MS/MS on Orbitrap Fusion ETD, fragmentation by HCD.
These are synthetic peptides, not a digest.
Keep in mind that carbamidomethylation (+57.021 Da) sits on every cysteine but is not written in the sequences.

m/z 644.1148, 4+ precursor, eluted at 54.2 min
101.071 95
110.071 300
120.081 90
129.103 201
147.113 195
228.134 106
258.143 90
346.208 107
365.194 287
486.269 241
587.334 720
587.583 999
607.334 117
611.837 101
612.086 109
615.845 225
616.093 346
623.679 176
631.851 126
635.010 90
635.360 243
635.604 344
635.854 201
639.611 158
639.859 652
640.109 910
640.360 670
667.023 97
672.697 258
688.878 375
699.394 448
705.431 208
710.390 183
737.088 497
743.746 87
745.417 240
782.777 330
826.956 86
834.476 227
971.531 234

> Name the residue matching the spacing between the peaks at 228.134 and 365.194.
Delta = 137.060; match: histidine (H) (residue mass 137.059).

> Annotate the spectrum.
y1 147.113
y3 346.208
y6 705.431
y7 834.476
y8 971.531
y8++ 486.269
y17+++ 699.394
y18+++ 737.088
y19+++ 782.777
y19++++ 587.334
b2 228.134
b3 365.194
b11++ 688.878
b12++ 745.417
b15+++ 623.679
b16+++ 672.697
b17+++ 710.390
y1-H2O 129.103
y2-NH3 258.143
b5-H2O 607.334
b10-H2O++ 615.845
parent-H2O++++ 639.611
parent-NH3++++ 639.859
imm(Q) 101.071
imm(H) 110.071
imm(F) 120.081
y19++++ iso1 587.583
parent-NH3++++ iso1 640.109
parent-NH3++++ iso2 640.360

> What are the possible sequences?
LNHIFRPQIEQIIHEFLVAQK 99%